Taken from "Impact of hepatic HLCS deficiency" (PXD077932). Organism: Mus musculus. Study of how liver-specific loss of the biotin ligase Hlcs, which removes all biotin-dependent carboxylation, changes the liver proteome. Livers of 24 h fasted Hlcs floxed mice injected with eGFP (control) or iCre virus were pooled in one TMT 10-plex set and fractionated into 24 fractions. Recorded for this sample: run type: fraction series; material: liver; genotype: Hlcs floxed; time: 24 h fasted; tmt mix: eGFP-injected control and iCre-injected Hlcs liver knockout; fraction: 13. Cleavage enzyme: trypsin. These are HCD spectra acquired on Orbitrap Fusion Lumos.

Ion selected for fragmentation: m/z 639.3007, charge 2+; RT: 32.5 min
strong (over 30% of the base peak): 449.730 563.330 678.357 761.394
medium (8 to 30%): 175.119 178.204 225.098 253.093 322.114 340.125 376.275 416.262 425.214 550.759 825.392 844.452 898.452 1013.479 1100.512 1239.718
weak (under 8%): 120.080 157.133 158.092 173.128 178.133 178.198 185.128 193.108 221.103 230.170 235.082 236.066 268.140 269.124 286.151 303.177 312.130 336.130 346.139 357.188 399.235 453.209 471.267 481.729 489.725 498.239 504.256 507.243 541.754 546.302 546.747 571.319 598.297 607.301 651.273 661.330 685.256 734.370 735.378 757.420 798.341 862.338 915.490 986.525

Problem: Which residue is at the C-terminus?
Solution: Arginine (R)

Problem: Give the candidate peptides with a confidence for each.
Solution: LSDHM[Oxidation]DFLQR
Probability correct: 99%

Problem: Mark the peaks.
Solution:
imm. F 120.080
y1-NH3 158.092
a2 173.128
y1 175.119
y2-NH3 286.151
y2 303.177
int. SDH-H2O 322.114
int. SDH 340.125
y3-NH3 399.235
y3 416.262
a4 425.214
y7-CH4SO++ 449.730
b4 453.209
y7++ 481.729
y4-NH3 546.302
y4 563.330
parent-CH4SO++ 607.301
b6-CH4SO 651.273
y5-NH3 661.330
y5 678.357
y6-CH4SO 761.394
b7-CH4SO 798.341
y6 825.392
b7 862.338
y7-CH4SO 898.452
y8-CH4SO 1013.479
y9-CH4SO 1100.512